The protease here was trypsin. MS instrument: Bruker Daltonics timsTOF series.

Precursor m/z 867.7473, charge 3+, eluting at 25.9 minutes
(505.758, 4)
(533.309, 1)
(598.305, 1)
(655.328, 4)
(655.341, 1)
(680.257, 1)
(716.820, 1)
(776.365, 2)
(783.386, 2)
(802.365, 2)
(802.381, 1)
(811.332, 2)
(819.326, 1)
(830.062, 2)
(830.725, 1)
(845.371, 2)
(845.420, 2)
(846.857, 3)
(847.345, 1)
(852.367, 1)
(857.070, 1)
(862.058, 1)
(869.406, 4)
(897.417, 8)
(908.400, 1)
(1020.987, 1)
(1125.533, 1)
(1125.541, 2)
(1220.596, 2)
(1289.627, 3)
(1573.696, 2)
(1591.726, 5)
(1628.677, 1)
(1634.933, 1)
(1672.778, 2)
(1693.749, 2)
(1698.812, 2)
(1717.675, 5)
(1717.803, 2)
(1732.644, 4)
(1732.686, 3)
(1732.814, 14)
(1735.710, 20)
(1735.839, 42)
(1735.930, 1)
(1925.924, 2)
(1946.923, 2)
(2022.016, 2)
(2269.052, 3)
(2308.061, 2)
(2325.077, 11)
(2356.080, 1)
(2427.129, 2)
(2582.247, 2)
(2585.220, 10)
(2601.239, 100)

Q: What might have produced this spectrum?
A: LYGNLDKTQADAWDINQGHQSAR 99%

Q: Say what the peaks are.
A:
  505.758 y9^2
  598.305 y5
  655.328 y6
  783.386 y7
  830.062 y22^3
  897.417 y8
  1020.987 y18^2
  1125.533 y20-H2O^2
  1125.541 y10
  1591.726 b14
  1925.924 y17
  1946.923 b17
  2269.052 b20
  2308.061 y21-NH3
  2325.077 y21
  2356.080 b21
  2427.129 b22
  2601.239 precursor